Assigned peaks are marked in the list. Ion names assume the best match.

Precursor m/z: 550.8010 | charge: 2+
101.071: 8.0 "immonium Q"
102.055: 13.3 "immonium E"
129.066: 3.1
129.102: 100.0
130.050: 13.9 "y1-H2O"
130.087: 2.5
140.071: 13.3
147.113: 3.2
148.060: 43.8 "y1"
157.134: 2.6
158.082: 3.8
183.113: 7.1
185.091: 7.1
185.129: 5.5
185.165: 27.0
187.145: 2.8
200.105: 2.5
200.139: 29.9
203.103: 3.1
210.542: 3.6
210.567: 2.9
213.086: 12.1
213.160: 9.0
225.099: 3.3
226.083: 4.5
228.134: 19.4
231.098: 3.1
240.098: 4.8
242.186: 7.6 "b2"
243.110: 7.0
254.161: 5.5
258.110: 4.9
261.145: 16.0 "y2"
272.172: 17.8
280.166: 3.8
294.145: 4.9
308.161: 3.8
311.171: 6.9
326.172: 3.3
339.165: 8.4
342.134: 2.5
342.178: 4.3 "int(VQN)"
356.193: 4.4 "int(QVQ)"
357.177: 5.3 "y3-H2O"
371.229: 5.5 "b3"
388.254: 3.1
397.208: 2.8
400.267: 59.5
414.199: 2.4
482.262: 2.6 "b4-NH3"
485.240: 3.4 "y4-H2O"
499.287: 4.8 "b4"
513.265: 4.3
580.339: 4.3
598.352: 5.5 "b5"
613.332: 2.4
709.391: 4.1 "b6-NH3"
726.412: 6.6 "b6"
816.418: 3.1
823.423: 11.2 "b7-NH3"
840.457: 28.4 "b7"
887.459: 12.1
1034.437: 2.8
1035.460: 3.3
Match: IKEQVQNIE
Estimated confidence: high, 99%
Mods: none; Molecular formula: C47H81N13O17; Theoretical neutral mass: 1099.5873 Da; Precursor mass error: +0.1 ppm; Intensity explained: 30%; Source protein: Endoribonuclease YloC (yloC, O34441); Position in protein: 283-291; Organism: Bacillus subtilis; Precursor neutral mass: 1099.587 Da

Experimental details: Taxon: Bacillus subtilis subsp. subtilis str. 168. Sample conditions: strain: 168. The sample was digested using trypsin. The spectra were recorded on Q Exactive.